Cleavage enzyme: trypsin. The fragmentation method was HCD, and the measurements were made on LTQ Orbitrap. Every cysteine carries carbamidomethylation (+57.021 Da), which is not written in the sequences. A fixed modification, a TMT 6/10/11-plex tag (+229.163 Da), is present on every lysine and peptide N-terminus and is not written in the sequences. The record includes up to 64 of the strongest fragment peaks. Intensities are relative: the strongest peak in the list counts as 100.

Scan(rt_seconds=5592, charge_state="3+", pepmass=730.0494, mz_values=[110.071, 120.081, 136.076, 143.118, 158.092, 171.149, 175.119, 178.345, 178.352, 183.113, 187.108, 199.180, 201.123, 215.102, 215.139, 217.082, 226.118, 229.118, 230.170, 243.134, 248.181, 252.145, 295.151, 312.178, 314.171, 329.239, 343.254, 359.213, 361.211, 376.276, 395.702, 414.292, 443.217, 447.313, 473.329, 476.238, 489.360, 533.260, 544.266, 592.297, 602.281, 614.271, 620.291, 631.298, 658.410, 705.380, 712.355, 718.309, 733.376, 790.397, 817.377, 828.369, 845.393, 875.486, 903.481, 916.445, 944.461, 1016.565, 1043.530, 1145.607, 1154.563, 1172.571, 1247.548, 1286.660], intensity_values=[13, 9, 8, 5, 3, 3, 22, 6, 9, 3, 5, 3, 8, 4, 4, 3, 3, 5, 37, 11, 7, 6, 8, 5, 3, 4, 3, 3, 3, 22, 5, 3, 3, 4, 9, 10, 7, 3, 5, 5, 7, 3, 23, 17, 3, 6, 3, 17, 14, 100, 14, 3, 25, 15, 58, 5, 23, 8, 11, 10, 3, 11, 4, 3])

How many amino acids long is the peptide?
Number of residues: 18.

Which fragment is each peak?
790.40: b6
903.48: b7
230.17: tag ion
845.39: y7
620.29: b4
944.46: y8
175.12: y1
631.30: y5
875.49: a7
733.38: b5
110.07: Imm-H
1043.53: y9
1172.57: y10
243.13: IE internal
1145.61: b9
476.24: b2
201.12: SL internal
1016.57: b8
295.15: y2-NH3
602.28: b4-H2O
705.38: a5
312.18: y2
544.27: y4
229.12: EV internal
592.30: a4
187.11: VS internal
215.14: IE-CO internal
215.10: VD internal
183.11: SL-H2O internal
533.26: b3
443.22: y3
158.09: y1-NH3
314.17: VVD internal
614.27: y5-NH3
1154.56: y10-H2O
828.37: y7-NH3
361.21: b1
712.36: y6-H2O

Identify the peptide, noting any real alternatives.
MDGSLGLIEVVDVSTMHR (confident)